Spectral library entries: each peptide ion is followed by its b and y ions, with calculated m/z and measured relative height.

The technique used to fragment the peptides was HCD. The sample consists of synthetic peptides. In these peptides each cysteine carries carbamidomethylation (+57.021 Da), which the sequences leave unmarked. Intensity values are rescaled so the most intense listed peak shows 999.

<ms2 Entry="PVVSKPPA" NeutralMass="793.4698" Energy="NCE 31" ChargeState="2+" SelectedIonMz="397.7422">
<MZ>187.108 197.128 284.160 296.197 304.692 412.255 499.287 511.324 598.356 697.424</MZ>
<y>150 200 999 30 20 80 40 20 80 30</y>
<ion>"y_2" "b_2" "y_3" "b_3" "b_6^2" "y_4" "y_5" "b_5" "y_6" "y_7"</ion>
</ms2>

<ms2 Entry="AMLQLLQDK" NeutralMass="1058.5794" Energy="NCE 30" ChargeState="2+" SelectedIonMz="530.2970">
<MZ>147.113 203.085 262.140 316.169 372.716 390.198 429.258 444.228 494.778 503.282 557.312 616.366 670.396 744.425 857.509 988.550</MZ>
<y>50 729 170 140 30 220 180 70 30 450 60 839 20 589 999 50</y>
<ion>"y_1" "b_2" "y_2" "b_3" "y_6^2" "y_3" "y_7^2" "b_4" "y_8^2" "y_4" "b_5" "y_5" "b_6" "y_6" "y_7" "y_8"</ion>
</ms2>

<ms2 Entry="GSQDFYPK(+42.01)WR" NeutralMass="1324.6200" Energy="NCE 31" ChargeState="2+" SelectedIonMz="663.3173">
<MZ>145.061 175.119 273.119 361.198 388.146 396.214 531.304 535.215 628.357 698.278 791.420 938.488 1053.515 1181.574</MZ>
<y>30 60 10 50 80 10 40 30 999 20 440 290 300 20</y>
<ion>"b_2" "y_1" "b_3" "y_2" "b_4" "y_5^2" "y_3" "b_5" "y_4" "b_6" "y_5" "y_6" "y_7" "y_8"</ion>
</ms2>

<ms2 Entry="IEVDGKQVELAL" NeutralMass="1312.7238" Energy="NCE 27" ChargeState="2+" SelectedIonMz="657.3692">
<MZ>132.102 203.139 243.134 316.223 342.202 385.706 435.240 445.266 457.229 499.761 536.306 556.303 591.822 642.346 770.404 857.509 869.473 972.536 998.515 1071.604 1111.599 1182.636 1200.647</MZ>
<y>230 559 999 90 150 20 60 20 70 509 50 340 160 60 210 110 380 290 789 539 470 200 90</y>
<ion>"y_1" "y_2" "b_2" "y_3" "b_3" "b_7^2" "b_8^2" "y_4" "b_4" "b_9^2" "y_10^2" "b_10^2" "b_11^2" "b_6" "b_7" "y_8" "b_8" "y_9" "b_9" "y_10" "b_10" "b_11" "y_11"</ion>
</ms2>

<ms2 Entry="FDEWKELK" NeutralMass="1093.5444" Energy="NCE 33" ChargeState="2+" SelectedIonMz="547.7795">
<MZ>147.113 260.197 263.103 389.239 392.145 416.732 474.245 517.334 703.414 835.362 947.483</MZ>
<y>999 609 719 320 400 90 320 420 579 290 879</y>
<ion>"y_1" "y_2" "b_2" "y_3" "b_3" "y_6^2" "y_7^2" "y_4" "y_5" "b_6" "y_7"</ion>
</ms2>

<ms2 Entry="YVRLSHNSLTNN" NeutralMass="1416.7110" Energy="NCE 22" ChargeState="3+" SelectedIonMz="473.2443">
<MZ>133.061 247.104 263.139 348.151 378.711 435.733 461.235 479.249 535.791 578.297 586.315 643.336 756.415 957.490</MZ>
<y>440 90 10 20 20 100 50 519 829 50 609 999 40 20</y>
<ion>"y_1" "y_2" "b_2" "y_3" "b_6^2" "b_7^2" "y_4" "b_8^2" "b_9^2" "y_10^2" "b_10^2" "b_11^2" "b_6" "b_8"</ion>
</ms2>

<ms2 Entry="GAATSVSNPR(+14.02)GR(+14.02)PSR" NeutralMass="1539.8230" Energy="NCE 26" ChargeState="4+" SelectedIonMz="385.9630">
<MZ>129.066 200.103 301.151 352.200 385.223 414.234 447.916 471.595 484.281 527.797 577.331 620.847 671.371</MZ>
<y>160 50 20 80 230 729 999 789 30 70 50 130 30</y>
<ion>"b_2" "b_3" "b_4" "y_9^3" "y_10^3" "y_11^3" "y_12^3" "y_13^3" "y_8^2" "y_9^2" "y_10^2" "y_11^2" "y_12^2"</ion>
</ms2>

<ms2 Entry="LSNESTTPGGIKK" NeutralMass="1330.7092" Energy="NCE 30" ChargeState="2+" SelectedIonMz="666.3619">
<MZ>147.113 201.123 275.208 315.166 444.209 444.761 502.335 509.282 531.241 566.304 599.388 609.820 700.435 733.336 801.483 888.515 1017.557 1131.600 1218.632</MZ>
<y>150 170 150 140 180 40 30 80 40 500 889 539 300 40 450 999 350 260 120</y>
<ion>"y_1" "b_2" "y_2" "b_3" "b_4" "y_9^2" "y_5" "y_10^2" "b_5" "y_11^2" "y_6" "y_12^2" "y_7" "b_7" "y_8" "y_9" "y_10" "y_11" "y_12"</ion>
</ms2>

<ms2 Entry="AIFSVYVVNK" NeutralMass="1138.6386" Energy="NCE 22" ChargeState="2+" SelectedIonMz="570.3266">
<MZ>147.113 185.128 261.156 332.197 360.224 361.216 419.229 459.293 478.266 518.297 534.808 622.356 681.361 721.424 780.429 808.456 879.497 955.525</MZ>
<y>30 669 120 170 110 20 80 110 629 50 30 529 20 240 20 480 10 999</y>
<ion>"y_1" "b_2" "y_2" "b_3" "y_3" "y_6^2" "b_4" "y_4" "y_8^2" "b_5" "y_9^2" "y_5" "b_6" "y_6" "b_7" "y_7" "b_8" "y_8"</ion>
</ms2>

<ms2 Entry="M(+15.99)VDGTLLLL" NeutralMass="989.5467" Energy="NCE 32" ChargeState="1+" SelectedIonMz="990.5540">
<MZ>245.186 247.111 362.138 419.159 520.207 633.291 746.375</MZ>
<y>147 753 770 279 852 999 557</y>
<ion>"y_2" "b_2" "b_3" "b_4" "b_5" "b_6" "b_7"</ion>
</ms2>

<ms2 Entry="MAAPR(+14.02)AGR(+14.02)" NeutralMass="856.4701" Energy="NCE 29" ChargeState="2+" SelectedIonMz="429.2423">
<MZ>189.135 203.085 246.156 274.122 292.685 317.193 328.204 363.722 584.363 655.400 669.350</MZ>
<y>270 999 40 420 230 210 260 120 100 40 180</y>
<ion>"y_1" "b_2" "y_2" "b_3" "y_5^2" "y_3" "y_6^2" "y_7^2" "y_5" "y_6" "b_7"</ion>
</ms2>